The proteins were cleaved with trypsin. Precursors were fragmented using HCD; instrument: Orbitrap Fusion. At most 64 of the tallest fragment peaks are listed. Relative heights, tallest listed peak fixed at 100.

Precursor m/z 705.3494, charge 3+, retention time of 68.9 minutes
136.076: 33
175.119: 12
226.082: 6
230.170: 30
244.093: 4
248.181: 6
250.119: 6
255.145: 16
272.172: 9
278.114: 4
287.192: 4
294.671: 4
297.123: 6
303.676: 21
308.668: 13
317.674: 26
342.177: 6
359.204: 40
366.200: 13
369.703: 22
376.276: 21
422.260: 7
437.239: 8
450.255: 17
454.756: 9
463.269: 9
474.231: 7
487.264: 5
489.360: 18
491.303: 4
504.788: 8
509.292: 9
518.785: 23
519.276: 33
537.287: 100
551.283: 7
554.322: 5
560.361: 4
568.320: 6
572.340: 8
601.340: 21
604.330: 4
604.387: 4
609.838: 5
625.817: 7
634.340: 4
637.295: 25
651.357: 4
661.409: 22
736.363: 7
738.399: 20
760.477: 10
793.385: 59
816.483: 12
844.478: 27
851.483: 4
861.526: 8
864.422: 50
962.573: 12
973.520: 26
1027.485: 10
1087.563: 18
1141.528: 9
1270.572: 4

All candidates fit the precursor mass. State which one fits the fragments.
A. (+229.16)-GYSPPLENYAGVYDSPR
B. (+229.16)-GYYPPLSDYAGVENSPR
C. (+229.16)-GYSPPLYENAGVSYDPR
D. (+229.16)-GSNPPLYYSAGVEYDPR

Best fit: A
b and y ions matched: 18 for A, 5 for B, 12 for C and 3 for D.

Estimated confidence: confident
Assigned peaks:
y(1) 175.119
y(2) 272.172
y(3) 359.204
y(4) 474.231
y(5) 637.295
y(6) 736.363
y(7) 793.385
y(8) 864.422
y(9) 1027.485
y(10) 1141.528
y(11) 1270.572
b(1) 287.192
b(2) 450.255
b(3) 537.287
b(4) 634.340
b(6) 844.478
b(7) 973.520
b(8) 1087.563
y(2)-NH3 255.145
y(3)-NH3 342.177
b(3)-H2O 519.276
a(2) 422.260
a(3) 509.292
a(6) 816.483
int(EN-H2O) 226.082
int(EN) 244.093
int(NY-CO) 250.119
int(NY) 278.114
int(PPLE) 437.239
int(PPLEN) 551.283
Imm-Y 136.076
intact tag 230.170